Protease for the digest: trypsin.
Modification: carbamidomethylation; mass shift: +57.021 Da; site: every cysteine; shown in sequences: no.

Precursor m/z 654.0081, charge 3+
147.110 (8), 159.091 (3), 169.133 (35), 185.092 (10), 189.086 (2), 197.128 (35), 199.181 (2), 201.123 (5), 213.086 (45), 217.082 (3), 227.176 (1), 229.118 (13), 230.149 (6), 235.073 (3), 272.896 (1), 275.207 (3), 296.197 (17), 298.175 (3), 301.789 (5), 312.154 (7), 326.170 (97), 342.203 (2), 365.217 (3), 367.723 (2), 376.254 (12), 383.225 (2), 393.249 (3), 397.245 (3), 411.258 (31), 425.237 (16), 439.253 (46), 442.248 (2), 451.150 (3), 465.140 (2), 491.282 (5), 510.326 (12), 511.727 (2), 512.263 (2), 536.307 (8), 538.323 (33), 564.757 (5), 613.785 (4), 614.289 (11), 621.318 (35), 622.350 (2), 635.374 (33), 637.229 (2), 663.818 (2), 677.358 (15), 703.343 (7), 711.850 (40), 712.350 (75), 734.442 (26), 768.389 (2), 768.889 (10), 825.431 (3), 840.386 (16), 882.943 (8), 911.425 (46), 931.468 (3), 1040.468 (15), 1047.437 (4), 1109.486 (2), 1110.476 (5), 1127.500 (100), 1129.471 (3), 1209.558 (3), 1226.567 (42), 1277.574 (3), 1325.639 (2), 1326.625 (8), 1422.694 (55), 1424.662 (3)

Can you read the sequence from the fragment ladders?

From precursor m/z 654.0081 and charge 3+, the neutral mass comes to 1959.002 Da.

y series, reading in from the C-terminus, initial value water plus a proton (19.018):
y2 275.207: +256.189 = maybe K + K
y3 376.254: +101.047 = T
y4 491.282: +115.028 = D
y5 677.358: +186.076 = W
y6 840.386: +163.028 = M(+31.99)
y7 911.425: +71.039 = A
y8 1040.468: +129.043 = E
y9 1127.500: +87.032 = S
y10 1226.567: +99.067 = V
y11 1325.639: +99.072 = V
y12 1422.694: +97.055 = P
Subtracting the last y ion from MH+: 537.32 = a gap, left open

Reading the b ions from the N-terminus, with a proton (1.007) as the start:
b2 197.128: +196.121 = a gap that fits P + V (order open)
b3 312.154: +115.026 = D
b4 425.237: +113.083 = L/I
b5 538.323: +113.086 = L/I
b6 635.374: +97.051 = P
b7 734.442: +99.068 = V

The steps fix [gap 196.121]DLLPVVSEAM(+31.99)WDT[gap 256.189], where a mass stands for residues that they leave open. I and L are not distinguished.

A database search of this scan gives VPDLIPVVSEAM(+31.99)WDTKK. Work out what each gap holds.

196.121 = VP (calculated 196.121)
256.189 = KK (calculated 256.190)
The whole peptide comes to 1959.002 Da, against 1959.002 measured.

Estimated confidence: 0.90
Fragment annotation: 159.091 [W immonium] | 169.133 [a2] | 185.092 [int PD-CO] | 189.086 [int SE-CO] | 197.128 [b2] | 199.181 [int LI-CO] | 201.123 [int DL-CO] | 213.086 [int PD] | 217.082 [int SE] | 227.176 [int LI] | 229.118 [int DL] | 230.149 [int TK] | 235.073 [int AM(+31.99)] | 275.207 [y2] | 296.197 [int PVV] | 312.154 [b3] | 326.170 [int PDL] | 342.203 [int DLI] | 376.254 [y3] | 383.225 [int PVVS] | 397.245 [a4] | 425.237 [b4] | 439.253 [int PDLI] | 451.150 [int SEAM(+31.99)] | 465.140 [int M(+31.99)WD] | 491.282 [y4] | 510.326 [a5] | 511.727 [y8-H2O(2+)] | 536.307 [int PDLIP] | 538.323 [b5] | 613.785 [y10(2+)] | 635.374 [b6] | 677.358 [y5] | 703.343 [y12-NH3(2+)] | 711.850 [y12(2+)] | 734.442 [b7] | 768.389 [y13(2+)] | 840.386 [y6] | 911.425 [y7] | 1040.468 [y8] | 1109.486 [y9-H2O] | 1110.476 [y9-NH3] | 1127.500 [y9] | 1226.567 [y10] | 1325.639 [y11] | 1422.694 [y12]